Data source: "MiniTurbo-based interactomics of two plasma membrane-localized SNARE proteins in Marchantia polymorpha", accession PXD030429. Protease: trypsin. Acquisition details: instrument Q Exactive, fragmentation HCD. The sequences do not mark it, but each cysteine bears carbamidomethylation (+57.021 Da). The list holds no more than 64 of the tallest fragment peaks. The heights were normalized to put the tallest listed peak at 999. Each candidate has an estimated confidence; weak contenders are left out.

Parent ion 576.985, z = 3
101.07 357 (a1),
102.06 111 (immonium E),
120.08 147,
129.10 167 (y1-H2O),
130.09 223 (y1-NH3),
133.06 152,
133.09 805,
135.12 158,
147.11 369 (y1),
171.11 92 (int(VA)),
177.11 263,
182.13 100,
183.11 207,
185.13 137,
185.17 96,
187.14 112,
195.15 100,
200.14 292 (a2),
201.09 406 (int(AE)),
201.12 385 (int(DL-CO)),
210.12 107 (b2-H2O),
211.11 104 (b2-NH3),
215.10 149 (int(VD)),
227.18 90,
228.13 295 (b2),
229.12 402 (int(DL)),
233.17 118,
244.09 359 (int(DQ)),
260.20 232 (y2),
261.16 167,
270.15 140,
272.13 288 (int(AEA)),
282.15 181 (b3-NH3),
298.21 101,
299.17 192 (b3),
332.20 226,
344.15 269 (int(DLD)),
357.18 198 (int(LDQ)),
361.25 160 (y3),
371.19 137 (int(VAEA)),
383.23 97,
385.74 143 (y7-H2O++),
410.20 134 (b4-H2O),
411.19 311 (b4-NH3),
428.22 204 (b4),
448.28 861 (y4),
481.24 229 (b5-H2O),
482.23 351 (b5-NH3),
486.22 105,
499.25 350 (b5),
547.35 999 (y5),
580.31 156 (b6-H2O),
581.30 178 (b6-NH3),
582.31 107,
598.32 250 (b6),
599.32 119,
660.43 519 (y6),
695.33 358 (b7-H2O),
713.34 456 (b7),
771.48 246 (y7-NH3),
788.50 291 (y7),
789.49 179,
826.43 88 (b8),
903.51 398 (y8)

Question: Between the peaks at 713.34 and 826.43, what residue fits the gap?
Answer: A gap of 113.09 fits leucine or isoleucine (L/I), residue mass 113.08.

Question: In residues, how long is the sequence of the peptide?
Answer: The peptide is 16 residues long.

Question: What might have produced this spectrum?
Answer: QVAEAVDLDQLVSTIK
Chance of being right: 99%

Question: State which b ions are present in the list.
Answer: b2, b3, b4, b5, b6, b7 and b8.

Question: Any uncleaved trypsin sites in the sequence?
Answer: Missed cleavages: none.